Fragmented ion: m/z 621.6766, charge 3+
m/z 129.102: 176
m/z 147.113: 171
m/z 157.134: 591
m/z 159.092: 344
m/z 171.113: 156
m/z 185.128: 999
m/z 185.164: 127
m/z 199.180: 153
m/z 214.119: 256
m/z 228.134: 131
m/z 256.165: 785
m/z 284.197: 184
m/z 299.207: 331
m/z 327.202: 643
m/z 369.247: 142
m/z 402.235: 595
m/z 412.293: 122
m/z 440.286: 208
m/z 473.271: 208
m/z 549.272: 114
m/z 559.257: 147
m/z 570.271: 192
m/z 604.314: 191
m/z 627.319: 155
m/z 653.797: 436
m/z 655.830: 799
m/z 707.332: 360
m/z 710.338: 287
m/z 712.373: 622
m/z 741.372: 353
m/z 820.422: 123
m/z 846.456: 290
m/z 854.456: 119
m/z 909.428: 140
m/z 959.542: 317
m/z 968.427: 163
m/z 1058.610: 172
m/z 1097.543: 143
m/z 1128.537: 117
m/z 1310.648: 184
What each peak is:
147.113  y1
402.235  y4
473.271  y5
604.314  y6
741.372  y7
854.456  y8
1097.543  y10
549.272  y10 2+
627.319  y12 2+
1310.648  y13
655.830  y13 2+
712.373  y14 2+
185.128  b2
256.165  b3
327.202  b4
440.286  b5
129.102  y1-H2O
228.134  y5-H2O 2+
157.134  a2
299.207  a4
412.293  a5
171.113  internal-LG
214.119  internal-AAA
284.197  internal-ILG
369.247  internal-AAIL
Leading candidate: LAAAILGGVDQIHMAPGTK (prob. 99%)
Molecular formula: C82H139N23O24S | Mass error: -0.2 ppm | Share of listed intensity explained: 71% | Cleavages seen: 13 of 18 | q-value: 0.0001 | Measured neutral mass: 1862.008 Da | Order taken from the database: L1-A2, G8-V9, D10-Q11, P16-T18

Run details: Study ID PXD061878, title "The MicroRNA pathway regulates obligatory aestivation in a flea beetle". Species: Psylliodes chrysocephalus. Sample details: material: whole body, adult females (pool of 4). The protein sample was treated with trypsin for digestion. Peptides were fragmented with HCD and the spectra were recorded on Q Exactive.